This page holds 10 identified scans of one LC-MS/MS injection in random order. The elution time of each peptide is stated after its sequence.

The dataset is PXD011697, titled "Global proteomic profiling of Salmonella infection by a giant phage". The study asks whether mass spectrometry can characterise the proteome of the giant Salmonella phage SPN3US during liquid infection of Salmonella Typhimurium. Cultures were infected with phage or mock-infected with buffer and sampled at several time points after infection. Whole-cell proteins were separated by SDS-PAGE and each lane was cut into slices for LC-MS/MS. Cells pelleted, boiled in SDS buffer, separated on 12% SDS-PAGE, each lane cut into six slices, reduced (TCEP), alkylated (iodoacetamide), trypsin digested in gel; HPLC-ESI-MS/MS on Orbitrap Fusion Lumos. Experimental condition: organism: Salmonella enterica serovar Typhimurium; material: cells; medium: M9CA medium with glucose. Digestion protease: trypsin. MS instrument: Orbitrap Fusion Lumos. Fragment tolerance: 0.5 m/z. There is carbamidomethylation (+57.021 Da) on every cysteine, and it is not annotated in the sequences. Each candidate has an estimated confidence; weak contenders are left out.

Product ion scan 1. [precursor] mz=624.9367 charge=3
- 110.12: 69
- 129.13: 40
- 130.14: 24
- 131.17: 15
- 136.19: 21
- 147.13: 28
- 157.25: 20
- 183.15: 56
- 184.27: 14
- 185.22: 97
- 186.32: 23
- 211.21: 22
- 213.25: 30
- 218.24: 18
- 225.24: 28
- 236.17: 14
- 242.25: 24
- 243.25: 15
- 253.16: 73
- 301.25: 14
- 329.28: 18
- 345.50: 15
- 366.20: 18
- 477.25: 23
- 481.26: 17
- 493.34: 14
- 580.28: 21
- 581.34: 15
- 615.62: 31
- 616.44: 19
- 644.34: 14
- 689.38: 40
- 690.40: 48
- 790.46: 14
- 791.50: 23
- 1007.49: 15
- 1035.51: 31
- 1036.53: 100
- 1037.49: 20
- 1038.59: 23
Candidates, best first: {"DHLDYHGDMAHYEAAK": "very high, 99%"}
Identified fragments: 110.12 [imm H], 129.13 [y1-H2O], 136.19 [imm Y], 147.13 [y1], 218.24 [y2], 225.24 [a2], 253.16 [b2], 366.20 [b3], 477.25 [b8++], 481.26 [b4], 615.62 [y11++], 644.34 [b5], 1035.51 [y9]
Retention time: 43.5 min

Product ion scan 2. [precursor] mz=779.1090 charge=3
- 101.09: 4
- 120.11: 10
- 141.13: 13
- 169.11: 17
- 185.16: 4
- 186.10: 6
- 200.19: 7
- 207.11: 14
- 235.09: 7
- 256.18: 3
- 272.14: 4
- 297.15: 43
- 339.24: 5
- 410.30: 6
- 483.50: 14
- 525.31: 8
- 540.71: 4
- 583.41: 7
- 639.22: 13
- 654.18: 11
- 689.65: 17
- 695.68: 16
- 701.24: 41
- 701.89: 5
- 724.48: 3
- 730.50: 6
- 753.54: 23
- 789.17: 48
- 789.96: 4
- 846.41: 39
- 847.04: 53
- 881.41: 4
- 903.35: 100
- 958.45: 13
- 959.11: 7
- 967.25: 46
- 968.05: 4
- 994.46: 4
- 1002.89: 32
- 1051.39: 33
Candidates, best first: {"FSPAQLDAQALIDLLRPLTPR": "very high, 98%"}
Identified fragments: 120.11 [imm F], 207.11 [a2], 235.09 [b2], 272.14 [y2], 483.50 [y8++], 583.41 [y5], 639.22 [y17-H2O+++], 654.18 [y11++], 689.65 [y12++], 701.24 [y19+++], 753.54 [y13++], 789.17 [y14++], 846.41 [y15++], 903.35 [y16++], 958.45 [b9], 967.25 [y17++], 1002.89 [y18++], 1051.39 [y19++]
Retention time: 117.7 min

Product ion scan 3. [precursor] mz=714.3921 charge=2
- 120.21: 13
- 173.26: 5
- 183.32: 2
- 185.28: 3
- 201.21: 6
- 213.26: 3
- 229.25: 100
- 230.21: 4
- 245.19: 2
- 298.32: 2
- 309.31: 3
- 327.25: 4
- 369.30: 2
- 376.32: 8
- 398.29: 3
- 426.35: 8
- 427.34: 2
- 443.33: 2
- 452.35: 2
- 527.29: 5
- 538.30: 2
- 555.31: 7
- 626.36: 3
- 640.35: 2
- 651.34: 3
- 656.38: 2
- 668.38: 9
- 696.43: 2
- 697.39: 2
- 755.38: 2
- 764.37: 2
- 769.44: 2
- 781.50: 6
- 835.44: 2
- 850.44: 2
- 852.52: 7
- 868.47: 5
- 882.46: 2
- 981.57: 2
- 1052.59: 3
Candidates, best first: {"VTPDNVELIAFPL": "very high, 99%"}
Identified fragments: 120.21 [imm F], 173.26 [a2], 201.21 [b2], 229.25 [y2], 298.32 [b3], 376.32 [y3], 527.29 [b5], 626.36 [b6], 755.38 [b7], 850.44 [b8-H2O], 868.47 [b8], 981.57 [b9], 1052.59 [b10]
Retention time: 99.5 min

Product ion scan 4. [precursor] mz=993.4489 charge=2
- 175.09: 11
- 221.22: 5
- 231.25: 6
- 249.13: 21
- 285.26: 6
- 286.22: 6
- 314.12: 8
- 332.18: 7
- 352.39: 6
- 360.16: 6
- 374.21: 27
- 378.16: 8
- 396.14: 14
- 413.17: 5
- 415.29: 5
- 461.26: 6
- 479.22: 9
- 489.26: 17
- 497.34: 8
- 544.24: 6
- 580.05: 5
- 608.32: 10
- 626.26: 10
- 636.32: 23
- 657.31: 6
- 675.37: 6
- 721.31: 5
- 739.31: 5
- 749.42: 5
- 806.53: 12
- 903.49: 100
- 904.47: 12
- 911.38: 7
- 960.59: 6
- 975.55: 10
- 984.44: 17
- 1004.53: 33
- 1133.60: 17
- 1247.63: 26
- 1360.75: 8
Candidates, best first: {"M[Oxidation]TM[Oxidation]TELNETPGLFDAQR": "very high, 99%"}
Identified fragments: 175.09 [y1], 221.22 [a2], 231.25 [b2-H2O], 249.13 [b2], 285.26 [y2-H2O], 374.21 [y3], 378.16 [b3-H2O], 396.14 [b3], 479.22 [b4-H2O], 489.26 [y4], 497.34 [b4], 608.32 [b5-H2O], 626.26 [b5], 636.32 [y5], 721.31 [b6-H2O], 739.31 [b6], 749.42 [y6], 806.53 [y7], 903.49 [y8], 904.47 [y8 iso1], 984.44 [precursor-H2O++], 1004.53 [y9], 1133.60 [y10], 1247.63 [y11], 1360.75 [y12]
Retention time: 61.1 min

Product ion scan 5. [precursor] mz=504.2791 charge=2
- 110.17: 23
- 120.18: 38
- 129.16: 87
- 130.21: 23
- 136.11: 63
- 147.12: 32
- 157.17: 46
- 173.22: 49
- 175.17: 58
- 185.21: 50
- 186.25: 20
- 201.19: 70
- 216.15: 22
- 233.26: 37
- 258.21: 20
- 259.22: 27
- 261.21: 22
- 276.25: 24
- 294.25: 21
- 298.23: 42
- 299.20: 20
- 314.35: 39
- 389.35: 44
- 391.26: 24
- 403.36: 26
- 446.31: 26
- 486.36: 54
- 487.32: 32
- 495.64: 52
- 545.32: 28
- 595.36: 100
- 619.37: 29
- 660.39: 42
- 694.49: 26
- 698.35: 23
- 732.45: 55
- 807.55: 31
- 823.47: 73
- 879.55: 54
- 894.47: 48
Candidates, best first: {"KFITDVER": "very high, 99%"}
Identified fragments: 120.18 [imm F], 157.17 [y1-H2O], 175.17 [y1], 258.21 [b2-H2O], 259.22 [b2-NH3], 276.25 [b2], 389.35 [b3], 403.36 [y3], 495.64 [precursor-H2O++], 619.37 [y5], 732.45 [y6], 879.55 [y7]
Retention time: 40.8 min

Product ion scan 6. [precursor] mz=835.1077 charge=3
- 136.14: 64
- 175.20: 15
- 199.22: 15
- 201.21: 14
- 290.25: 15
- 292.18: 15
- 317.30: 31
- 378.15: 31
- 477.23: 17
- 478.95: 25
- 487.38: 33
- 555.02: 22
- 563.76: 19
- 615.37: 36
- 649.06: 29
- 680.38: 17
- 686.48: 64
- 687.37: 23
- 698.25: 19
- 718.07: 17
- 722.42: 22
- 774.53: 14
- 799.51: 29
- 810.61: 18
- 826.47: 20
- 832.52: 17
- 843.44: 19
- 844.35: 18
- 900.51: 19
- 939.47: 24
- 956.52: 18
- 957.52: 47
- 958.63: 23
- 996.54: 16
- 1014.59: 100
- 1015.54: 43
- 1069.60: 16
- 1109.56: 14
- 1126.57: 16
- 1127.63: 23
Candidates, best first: {"QPHGPYYLLGYSLGGTLAQGIAAR": "very high, 99%"}
Identified fragments: 136.14 [imm Y], 175.20 [y1], 317.30 [y3], 478.95 [b8++], 487.38 [y5], 563.76 [b10++], 615.37 [y6], 680.38 [b6], 686.48 [y7], 687.37 [y7 iso1], 718.07 [y15++], 774.53 [y16++], 799.51 [y8], 826.47 [b7-NH3], 843.44 [b7], 900.51 [y9], 939.47 [b8-NH3 or y10-H2O], 956.52 [b8], 957.52 [y10], 958.63 [y10 iso1], 996.54 [y11-H2O], 1014.59 [y11], 1015.54 [y11 iso1], 1069.60 [b9], 1109.56 [b10-NH3], 1126.57 [b10], 1127.63 [y12]
Retention time: 96.3 min

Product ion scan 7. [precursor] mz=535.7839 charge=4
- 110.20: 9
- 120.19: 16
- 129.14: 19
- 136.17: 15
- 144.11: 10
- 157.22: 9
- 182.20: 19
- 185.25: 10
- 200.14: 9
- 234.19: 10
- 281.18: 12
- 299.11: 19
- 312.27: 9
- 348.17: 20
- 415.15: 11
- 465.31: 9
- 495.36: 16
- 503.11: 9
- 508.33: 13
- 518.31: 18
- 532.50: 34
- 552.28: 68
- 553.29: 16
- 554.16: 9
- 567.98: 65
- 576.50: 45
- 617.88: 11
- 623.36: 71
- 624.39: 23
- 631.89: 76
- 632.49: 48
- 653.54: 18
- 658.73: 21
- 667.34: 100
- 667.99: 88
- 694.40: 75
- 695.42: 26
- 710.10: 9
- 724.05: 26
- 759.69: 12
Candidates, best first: {"KAAIDDAIHQAQALAAGFNSK": "very high, 99%"}
Identified fragments: 110.20 [imm H], 120.19 [imm F], 129.14 [y1-H2O], 136.17 [b3++], 182.20 [b2-H2O], 200.14 [b2], 234.19 [y2], 312.27 [y6++], 348.17 [y3], 495.36 [y4], 532.50 [b10++], 552.28 [y5], 553.29 [y5 iso1], 567.98 [b11++], 623.36 [y6], 624.39 [y6 iso1], 631.89 [b12++], 667.34 [b13++ or b7-H2O], 694.40 [y7], 695.42 [y7 iso1], 724.05 [b14++], 759.69 [b15++]
Retention time: 82.8 min

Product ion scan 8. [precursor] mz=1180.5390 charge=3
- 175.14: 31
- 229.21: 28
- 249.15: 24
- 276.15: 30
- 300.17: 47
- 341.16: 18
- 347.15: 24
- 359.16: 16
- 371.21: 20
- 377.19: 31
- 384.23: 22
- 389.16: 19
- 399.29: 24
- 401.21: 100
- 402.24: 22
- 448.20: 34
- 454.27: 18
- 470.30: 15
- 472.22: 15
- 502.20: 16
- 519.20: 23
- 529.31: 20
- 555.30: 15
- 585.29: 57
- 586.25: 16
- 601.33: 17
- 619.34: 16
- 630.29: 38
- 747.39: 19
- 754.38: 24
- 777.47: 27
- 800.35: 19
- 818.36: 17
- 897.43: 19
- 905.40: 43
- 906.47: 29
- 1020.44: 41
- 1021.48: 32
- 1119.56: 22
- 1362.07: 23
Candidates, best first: {"LDAATM[Oxidation]QAPVSDADIQAYYDQHVDQFTQPER": "very high, 99%"}
Identified fragments: 175.14 [y1], 229.21 [b2], 300.17 [b3], 371.21 [b4], 384.23 [y3-NH3], 389.16 [y6++], 401.21 [y3], 402.24 [y3 iso1], 454.27 [b5-H2O], 472.22 [b5], 529.31 [y4], 601.33 [b6-H2O], 619.34 [b6], 630.29 [y5], 747.39 [b7], 777.47 [y6], 800.35 [b8-H2O], 818.36 [b8], 897.43 [b9-H2O], 905.40 [y7], 906.47 [y7 iso1], 1020.44 [y8], 1021.48 [y8 iso1], 1119.56 [y9], 1362.07 [y23++]
Retention time: 78.9 min

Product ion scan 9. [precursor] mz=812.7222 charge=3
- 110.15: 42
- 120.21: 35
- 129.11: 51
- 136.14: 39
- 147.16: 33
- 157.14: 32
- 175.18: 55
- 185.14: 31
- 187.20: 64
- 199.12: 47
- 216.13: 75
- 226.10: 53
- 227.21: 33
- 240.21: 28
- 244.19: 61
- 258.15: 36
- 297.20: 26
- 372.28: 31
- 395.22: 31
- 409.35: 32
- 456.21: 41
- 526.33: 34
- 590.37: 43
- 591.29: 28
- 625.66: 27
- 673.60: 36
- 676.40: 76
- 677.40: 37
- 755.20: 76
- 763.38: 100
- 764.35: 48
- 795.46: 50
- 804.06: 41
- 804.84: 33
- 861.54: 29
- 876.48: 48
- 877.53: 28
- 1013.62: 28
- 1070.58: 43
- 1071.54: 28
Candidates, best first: {"NEQDGGDLVYFQGHISPGIYAR": "very high, 99%"}
Identified fragments: 110.15 [imm H], 120.21 [imm F], 136.14 [imm Y], 157.14 [y1-H2O], 175.18 [y1], 216.13 [a2], 226.10 [b2-H2O], 244.19 [b2], 372.28 [b3], 409.35 [y3], 625.66 [y17-H2O+++], 673.60 [y12++], 676.40 [y6], 677.40 [y6 iso1], 755.20 [y13++], 763.38 [y7], 764.35 [y7 iso1], 876.48 [y8], 877.53 [y8 iso1], 1013.62 [y9], 1070.58 [y10], 1071.54 [y10 iso1]
Retention time: 70.9 min

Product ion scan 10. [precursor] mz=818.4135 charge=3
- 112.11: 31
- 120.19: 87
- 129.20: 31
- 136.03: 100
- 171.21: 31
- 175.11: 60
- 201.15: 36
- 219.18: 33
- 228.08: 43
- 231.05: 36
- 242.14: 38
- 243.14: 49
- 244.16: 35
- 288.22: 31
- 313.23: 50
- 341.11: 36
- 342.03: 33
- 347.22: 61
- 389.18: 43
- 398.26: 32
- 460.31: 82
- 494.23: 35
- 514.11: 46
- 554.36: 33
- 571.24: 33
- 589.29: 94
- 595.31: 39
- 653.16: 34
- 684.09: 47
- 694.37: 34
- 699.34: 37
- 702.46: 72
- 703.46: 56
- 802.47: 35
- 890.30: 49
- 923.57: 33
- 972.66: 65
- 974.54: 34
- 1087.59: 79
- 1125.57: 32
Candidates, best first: {"FAQFTSLQSDLENGVNLEATIR": "very high, 99%"}
Identified fragments: 120.19 [imm F], 175.11 [y1], 201.15 [b2-H2O], 219.18 [b2], 288.22 [y2], 347.22 [b3], 389.18 [y3], 460.31 [y4], 494.23 [b4], 589.29 [y5], 595.31 [b5], 702.46 [y6], 923.57 [b8], 972.66 [y9], 1125.57 [b10]
Retention time: 137.9 min